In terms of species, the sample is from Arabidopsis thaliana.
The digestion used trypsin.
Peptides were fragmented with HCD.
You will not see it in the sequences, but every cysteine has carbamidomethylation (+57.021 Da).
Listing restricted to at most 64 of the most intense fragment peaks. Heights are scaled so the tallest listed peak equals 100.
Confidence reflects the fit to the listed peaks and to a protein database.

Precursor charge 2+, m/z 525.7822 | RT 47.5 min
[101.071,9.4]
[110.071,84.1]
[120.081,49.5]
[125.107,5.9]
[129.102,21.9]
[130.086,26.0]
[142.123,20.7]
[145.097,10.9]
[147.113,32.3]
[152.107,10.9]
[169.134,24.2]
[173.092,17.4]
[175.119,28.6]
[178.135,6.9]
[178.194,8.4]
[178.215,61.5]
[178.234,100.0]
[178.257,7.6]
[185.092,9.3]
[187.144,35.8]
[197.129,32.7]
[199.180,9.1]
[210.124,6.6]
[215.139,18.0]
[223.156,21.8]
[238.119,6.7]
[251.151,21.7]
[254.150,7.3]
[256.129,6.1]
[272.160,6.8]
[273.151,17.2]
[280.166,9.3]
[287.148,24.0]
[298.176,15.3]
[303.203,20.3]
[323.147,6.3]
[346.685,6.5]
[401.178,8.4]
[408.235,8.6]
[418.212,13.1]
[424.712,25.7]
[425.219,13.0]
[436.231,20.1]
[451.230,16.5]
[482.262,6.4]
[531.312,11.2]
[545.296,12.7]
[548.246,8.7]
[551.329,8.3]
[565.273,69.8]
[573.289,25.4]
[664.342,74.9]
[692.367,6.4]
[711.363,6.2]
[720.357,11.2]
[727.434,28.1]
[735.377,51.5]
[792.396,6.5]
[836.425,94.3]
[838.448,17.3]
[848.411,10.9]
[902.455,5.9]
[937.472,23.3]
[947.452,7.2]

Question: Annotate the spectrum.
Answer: 175.119 y1; 565.273 y4; 664.342 y5; 735.377 y6; 836.425 y7; 937.472 y8; 215.139 b2; 401.178 y3-NH3; 548.246 y4-NH3; 197.129 b2-H2O; 298.176 b3-H2O; 187.144 a2; 254.150 TAV-H2O internal; 272.160 TAV internal; 120.081 F immonium

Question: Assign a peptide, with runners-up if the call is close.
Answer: LTTAVFNER (almost certain)

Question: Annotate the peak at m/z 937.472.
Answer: The peak at m/z 937.472 is assigned to y8, which represents the last 8 residues (TTAVFNER), charge 1+.

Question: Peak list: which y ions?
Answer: y1, y4, y5, y6, y7 and y8.

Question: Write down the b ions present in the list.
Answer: b2.

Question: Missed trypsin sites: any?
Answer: It has none.